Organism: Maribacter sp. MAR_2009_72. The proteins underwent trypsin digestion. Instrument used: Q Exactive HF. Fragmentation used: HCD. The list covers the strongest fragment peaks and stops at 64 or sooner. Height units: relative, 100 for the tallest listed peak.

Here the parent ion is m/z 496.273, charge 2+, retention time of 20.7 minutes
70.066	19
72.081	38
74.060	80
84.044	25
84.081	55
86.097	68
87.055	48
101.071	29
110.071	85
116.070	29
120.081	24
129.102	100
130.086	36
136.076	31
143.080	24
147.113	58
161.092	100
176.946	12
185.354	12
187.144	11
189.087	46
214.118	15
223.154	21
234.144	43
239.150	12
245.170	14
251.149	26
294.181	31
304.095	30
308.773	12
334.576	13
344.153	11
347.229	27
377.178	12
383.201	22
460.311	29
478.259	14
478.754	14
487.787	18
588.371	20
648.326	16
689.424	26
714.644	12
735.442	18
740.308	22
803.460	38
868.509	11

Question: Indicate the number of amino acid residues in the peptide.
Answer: 9 residues.

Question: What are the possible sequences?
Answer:
1. TSNTQLLSK, 99%

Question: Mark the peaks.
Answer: 147.113 [y(1)], 234.144 [y(2)], 347.229 [y(3)], 460.311 [y(4)], 588.371 [y(5)], 689.424 [y(6)], 803.460 [y(7)], 189.087 [b(2)], 129.102 [y(1)-H2O], 130.086 [y(1)-NH3], 74.060 [a(1)], 161.092 [a(2)], 84.044 [immonium Q-NH3], 84.081 [immonium K-NH3], 86.097 [immonium L/I], 87.055 [immonium N], 101.071 [immonium Q]